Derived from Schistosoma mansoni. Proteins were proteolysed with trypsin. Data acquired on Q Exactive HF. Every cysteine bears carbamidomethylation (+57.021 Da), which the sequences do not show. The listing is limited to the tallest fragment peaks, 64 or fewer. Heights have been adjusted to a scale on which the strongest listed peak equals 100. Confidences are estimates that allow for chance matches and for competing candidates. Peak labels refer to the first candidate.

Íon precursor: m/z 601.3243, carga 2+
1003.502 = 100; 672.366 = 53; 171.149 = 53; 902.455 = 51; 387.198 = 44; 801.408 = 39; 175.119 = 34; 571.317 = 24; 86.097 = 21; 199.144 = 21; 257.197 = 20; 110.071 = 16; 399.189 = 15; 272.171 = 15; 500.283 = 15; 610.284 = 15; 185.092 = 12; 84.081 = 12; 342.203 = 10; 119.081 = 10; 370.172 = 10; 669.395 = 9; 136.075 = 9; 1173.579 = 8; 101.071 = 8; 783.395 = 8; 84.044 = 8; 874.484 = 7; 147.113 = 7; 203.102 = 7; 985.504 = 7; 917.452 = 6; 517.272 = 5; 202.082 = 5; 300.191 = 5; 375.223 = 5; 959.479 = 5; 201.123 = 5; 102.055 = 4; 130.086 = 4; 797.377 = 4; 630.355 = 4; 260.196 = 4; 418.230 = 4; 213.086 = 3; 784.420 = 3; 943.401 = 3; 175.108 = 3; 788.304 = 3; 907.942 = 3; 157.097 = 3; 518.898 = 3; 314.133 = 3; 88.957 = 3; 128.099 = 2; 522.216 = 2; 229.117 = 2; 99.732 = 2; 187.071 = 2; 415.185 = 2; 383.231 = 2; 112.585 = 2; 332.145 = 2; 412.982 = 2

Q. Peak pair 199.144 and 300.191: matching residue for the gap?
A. The spacing comes out at 101.047. That corresponds to threonine (T), residue mass 101.048.

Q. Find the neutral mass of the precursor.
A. Result 1200.634 Da; calc: (m/z − 1.00728) × 2.

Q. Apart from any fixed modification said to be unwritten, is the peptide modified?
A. Modifications to report: none.

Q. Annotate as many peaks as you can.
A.
175.12,y1
387.20,y3
500.28,y4
571.32,y5
672.37,y6
801.41,y7
902.46,y8
1003.50,y9
199.14,b2
300.19,b3
370.17,y3-NH3
783.40,y7-H2O
383.23,b4-H2O
171.15,a2
175.11,internal-TT-CO
185.09,internal-PD-CO
201.12,internal-VT
203.10,internal-TT
213.09,internal-PD
314.13,internal-TTE-H2O
332.15,internal-TTE
84.04,imm(E-H2O)
86.10,imm(L/I)
102.06,imm(E)

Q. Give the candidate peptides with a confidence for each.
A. VVTTETAIPDR (confidence 99%)

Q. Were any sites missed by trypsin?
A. None were missed.